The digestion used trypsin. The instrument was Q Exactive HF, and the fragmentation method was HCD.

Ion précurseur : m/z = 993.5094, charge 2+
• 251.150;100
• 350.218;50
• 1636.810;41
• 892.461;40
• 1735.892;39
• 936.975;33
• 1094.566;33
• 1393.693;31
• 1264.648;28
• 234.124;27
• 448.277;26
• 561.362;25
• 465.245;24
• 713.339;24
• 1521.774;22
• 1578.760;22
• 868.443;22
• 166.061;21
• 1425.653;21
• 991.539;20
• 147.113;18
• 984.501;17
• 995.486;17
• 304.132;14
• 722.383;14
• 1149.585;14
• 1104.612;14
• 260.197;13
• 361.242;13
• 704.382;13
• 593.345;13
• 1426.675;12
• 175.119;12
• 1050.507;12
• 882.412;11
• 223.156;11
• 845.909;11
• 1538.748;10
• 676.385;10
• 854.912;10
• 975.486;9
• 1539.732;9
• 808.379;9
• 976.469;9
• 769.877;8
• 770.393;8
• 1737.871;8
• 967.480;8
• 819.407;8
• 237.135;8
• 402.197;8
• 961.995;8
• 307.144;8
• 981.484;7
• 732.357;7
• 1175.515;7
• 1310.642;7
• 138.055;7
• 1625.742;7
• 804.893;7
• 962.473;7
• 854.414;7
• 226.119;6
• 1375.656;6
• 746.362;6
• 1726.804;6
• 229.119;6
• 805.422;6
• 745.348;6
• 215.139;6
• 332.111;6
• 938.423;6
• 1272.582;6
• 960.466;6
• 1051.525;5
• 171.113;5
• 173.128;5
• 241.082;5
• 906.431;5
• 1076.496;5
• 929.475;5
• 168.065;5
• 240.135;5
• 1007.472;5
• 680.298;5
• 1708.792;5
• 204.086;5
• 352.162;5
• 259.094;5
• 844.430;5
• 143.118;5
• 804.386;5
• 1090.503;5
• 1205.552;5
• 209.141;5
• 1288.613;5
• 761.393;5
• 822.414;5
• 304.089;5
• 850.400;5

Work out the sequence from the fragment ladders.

The precursor has m/z 993.5094 and charge 2+, which gives a neutral mass of 1985.004 Da.

Series: y; read from: C-terminus; start: water plus a proton (19.018):
y1 147.113: +128.095 = K
y2 260.197: +113.084 = L/I
y3 361.242: +101.045 = T
y4 448.277: +87.035 = S
y5 561.362: +113.085 = L/I
y6 676.385: +115.023 = D
y7 805.422: +129.037 = E
y8 892.461: +87.039 = S
y9 991.539: +99.078 = V
y10 1104.612: +113.073 = L/I
y11 1264.648: +160.036 = C(+57.02)
y12 1393.693: +129.045 = E
y13 1521.774: +128.081 = K
y14 1636.810: +115.036 = D
y15 1735.892: +99.082 = V
Gap between the last y ion and the whole peptide (MH+): 250.12 = a gap of unknown composition

b-ion ladder, read starting at the N-terminus, from a single proton (1.007):
b2 251.150: +250.143 = a gap that fits H + L/I (order open)
b3 350.218: +99.068 = V
b4 465.245: +115.027 = D
b5 593.345: +128.100 = K
b6 722.383: +129.038 = E
b7 882.412: +160.029 = C(+57.02)
b8 995.486: +113.074 = L/I
b9 1094.566: +99.080 = V
b11 1310.642: +216.076 = a gap that fits D + T, or E + S (order open)
b12 1425.653: +115.011 = D
b13 1538.748: +113.095 = L/I

So far the sequence reads <250.143>VDKEC(cam)LVSEDLSTLK, with masses in place of the unread parts. L is written for L/I.

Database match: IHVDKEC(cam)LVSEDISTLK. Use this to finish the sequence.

250.143 = IH (calculated 250.143)
The whole peptide comes to 1985.014 Da, against 1985.004 measured.

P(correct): 0.90
What each peak is:
mz,ion
147.11,y(1)
209.14,internal-HV-CO
215.14,internal-TL
223.16,a(2)
229.12,internal-DI
237.14,internal-HV
251.15,b(2)
260.20,y(2)
332.11,internal-SED
350.22,b(3)
352.16,internal-HVD
361.24,y(3)
448.28,y(4)
465.25,b(4)
561.36,y(5)
593.35,b(5)
676.39,y(6)
704.38,b(6)-H2O
713.34,b(12)++
722.38,b(6)
761.39,y(13)++
769.88,b(13)++
804.39,b(14)-H2O++
804.89,b(14)-NH3++
805.42,y(7)
854.41,a(7)
854.91,b(15)-H2O++
868.44,y(15)++
882.41,b(7)
892.46,y(8)
936.98,y(16)++
984.50,precursor-H2O++
991.54,y(9)
995.49,b(8)
1094.57,b(9)
1104.61,y(10)
1264.65,y(11)
1310.64,b(11)
1375.66,y(12)-H2O
1393.69,y(12)
1425.65,b(12)
1521.77,y(13)
1538.75,b(13)
1636.81,y(14)
1726.80,b(15)
1735.89,y(15)